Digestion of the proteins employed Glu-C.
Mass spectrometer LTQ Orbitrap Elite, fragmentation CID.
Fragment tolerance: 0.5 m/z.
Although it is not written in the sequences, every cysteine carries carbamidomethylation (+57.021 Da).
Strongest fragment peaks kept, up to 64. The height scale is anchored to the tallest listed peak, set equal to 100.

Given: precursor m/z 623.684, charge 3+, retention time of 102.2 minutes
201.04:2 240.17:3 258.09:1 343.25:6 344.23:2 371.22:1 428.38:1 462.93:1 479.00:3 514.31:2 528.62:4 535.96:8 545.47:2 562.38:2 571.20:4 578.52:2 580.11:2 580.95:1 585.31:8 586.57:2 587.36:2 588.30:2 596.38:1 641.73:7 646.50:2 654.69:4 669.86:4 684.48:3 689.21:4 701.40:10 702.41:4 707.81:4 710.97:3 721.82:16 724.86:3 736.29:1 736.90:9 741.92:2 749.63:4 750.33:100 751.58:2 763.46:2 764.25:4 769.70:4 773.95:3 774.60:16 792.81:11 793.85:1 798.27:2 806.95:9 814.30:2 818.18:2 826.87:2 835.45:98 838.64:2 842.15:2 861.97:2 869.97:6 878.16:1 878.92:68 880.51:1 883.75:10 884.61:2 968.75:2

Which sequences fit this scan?
ISGIGCIVRVLNSRPDL
Probability correct: 99%
Competing matches: nothing close

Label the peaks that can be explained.
201.04 -> b2; 240.17 -> b3-18; 479.00 -> b9^2+; 587.36 -> y5; 701.40 -> y6 or b7; 721.82 -> y12^2+; 750.33 -> y13^2+; 763.46 -> b14^2+; 806.95 -> y14^2+; 814.30 -> y7; 835.45 -> y15^2+; 878.92 -> y16^2+

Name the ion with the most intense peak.
The peak at m/z 750.33 is the ion y13^2+, which here means the last 13 residues (GCIVRVLNSRPDL), charge 2+.